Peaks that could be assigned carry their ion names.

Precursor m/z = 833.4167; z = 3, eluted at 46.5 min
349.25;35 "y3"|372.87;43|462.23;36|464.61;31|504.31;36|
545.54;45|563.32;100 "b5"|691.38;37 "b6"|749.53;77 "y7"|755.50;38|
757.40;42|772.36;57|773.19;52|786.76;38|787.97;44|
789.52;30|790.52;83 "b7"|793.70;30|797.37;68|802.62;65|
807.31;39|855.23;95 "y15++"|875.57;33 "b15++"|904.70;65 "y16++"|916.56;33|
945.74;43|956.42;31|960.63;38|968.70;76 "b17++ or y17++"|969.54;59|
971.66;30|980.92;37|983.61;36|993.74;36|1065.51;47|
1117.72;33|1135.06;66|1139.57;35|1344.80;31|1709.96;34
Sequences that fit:
1. (+57.02)-SSSEDKVTVNFINRDGETLTTK, 0.30

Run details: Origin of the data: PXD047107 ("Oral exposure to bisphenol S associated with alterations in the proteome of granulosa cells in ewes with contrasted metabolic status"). The sample comes from Ovis aries. The sample: strain: Ile-de-France; material: granulosa cells from preovulatory follicles; fraction: gel band 4. The proteins underwent trypsin digestion. Note that the instrument was LTQ Orbitrap Velos. Fragment tolerance: 0.5 m/z.